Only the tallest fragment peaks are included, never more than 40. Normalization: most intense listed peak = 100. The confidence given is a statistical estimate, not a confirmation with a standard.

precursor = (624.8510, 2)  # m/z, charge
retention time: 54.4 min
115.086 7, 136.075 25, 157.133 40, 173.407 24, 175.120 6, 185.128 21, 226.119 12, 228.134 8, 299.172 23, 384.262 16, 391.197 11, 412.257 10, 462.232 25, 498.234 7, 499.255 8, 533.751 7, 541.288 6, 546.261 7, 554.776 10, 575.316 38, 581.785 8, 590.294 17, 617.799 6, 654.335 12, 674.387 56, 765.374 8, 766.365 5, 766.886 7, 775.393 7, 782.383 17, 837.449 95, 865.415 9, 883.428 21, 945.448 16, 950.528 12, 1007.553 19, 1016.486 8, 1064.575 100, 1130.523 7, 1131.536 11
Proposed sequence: ALGGLYVIASER [0.99]
Mods: none
Formula: C56H93N15O17
Theoretical neutral mass: 1247.6874 Da
Matched intensity: 67%
Bonds covered: 9 of 11
Species: Ferrimicrobium acidiphilum
Neutral mass: 1247.687 Da
Labelled peaks: y1 175.12, y3 391.20, y4 462.23, y7 837.45, y8 950.53, y9 1007.55, y10 1064.58, b2 185.13, b4 299.17, b5 412.26, b6 575.32, b7 674.39, a2 157.13, a5 384.26, int. LGG 228.13, imm Y 136.08

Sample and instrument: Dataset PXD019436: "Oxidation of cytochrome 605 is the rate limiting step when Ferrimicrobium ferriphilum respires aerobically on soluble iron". Sample: Ferrimicrobium acidiphilum DSM 19497. Conditions of this sample: strain: DSM 19497; material: cells. The protein sample was treated with trypsin for digestion. MS/MS on Orbitrap Fusion, fragmentation by HCD.